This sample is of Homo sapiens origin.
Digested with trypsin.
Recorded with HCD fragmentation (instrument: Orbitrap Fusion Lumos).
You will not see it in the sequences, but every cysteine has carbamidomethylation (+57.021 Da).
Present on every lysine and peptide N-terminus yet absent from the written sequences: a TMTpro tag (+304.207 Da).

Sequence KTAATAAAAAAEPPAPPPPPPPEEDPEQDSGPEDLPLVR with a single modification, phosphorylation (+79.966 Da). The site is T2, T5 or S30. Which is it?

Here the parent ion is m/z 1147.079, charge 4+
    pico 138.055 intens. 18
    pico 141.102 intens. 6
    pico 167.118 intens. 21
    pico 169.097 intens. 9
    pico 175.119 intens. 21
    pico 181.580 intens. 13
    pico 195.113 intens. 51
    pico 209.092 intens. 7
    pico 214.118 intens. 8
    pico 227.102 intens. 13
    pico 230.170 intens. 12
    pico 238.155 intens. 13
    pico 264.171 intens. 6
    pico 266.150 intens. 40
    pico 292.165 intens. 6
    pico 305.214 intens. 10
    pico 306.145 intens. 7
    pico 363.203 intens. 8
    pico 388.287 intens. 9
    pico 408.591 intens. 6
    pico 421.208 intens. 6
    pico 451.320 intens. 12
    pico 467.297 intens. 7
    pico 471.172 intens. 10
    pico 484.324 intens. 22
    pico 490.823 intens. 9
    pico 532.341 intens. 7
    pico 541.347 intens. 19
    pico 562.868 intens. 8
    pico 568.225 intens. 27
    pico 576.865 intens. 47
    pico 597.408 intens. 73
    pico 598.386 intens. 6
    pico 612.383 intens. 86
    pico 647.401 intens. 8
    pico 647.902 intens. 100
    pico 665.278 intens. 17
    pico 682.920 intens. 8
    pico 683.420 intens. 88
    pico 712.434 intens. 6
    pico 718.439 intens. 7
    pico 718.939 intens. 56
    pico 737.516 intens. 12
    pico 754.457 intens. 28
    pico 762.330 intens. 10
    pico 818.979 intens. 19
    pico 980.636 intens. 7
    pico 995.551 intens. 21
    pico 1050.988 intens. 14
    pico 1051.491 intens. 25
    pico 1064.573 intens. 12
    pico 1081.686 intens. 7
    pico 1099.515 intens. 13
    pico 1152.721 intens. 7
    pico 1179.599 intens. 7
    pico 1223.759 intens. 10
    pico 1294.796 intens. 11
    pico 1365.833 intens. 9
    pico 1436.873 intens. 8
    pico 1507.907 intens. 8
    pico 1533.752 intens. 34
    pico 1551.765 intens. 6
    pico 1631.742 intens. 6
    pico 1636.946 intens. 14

The site is S30, that is, KTAATAAAAAAEPPAPPPPPPPEEDPEQDS(ph)GPEDLPLVR. b7 2+ at 612.383, b8 2+ at 647.902 and b9 2+ at 683.420 will fit S30 but will not fit T5. There is a fit between b7 2+ at 612.383, b8 2+ at 647.902 and b9 2+ at 683.420 and S30, and none between b7 2+ at 612.383, b8 2+ at 647.902 and b9 2+ at 683.420 and T2.

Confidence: 0.99
Fragment annotation: int. PA-CO (141.102), int. PP-CO (167.118), int. PA (169.097), y1 (175.119), int. PP (195.113), int. EP-H2O (209.092), int. AAA (214.118), int. EP (227.102), int. PPA (266.150), int. PPP (292.165), intact tag (305.214), int. PPAP (363.203), int. PPPE (421.208), y4-NH3 (467.297), int. PEED (471.172), y4 (484.324), b4 2+ (490.823), b5-H2O 2+ (532.341), b5 2+ (541.347), int. PPEED (568.225), b6 2+ (576.865), y5 (597.408), b7 2+ (612.383), b8 2+ (647.902), int. PPPEED (665.278), b9 2+ (683.420), y6 (712.434), b10 2+ (718.939), b1 (737.516), b11 2+ (754.457), b12 2+ (818.979), b4 (980.636), y9 (995.551), y19-H3PO4 2+ (1050.988), y19-H3PO4 2+ isotope (1051.491), y10-H3PO4 (1064.573), b5 (1081.686), y20-H3PO4 2+ (1099.515), b6 (1152.721), y11-H3PO4 (1179.599), b7 (1223.759), b8 (1294.796), b9 (1365.833), b10 (1436.873), b11 (1507.907), y14-H3PO4 (1533.752), y14 (1631.742), b12 (1636.946)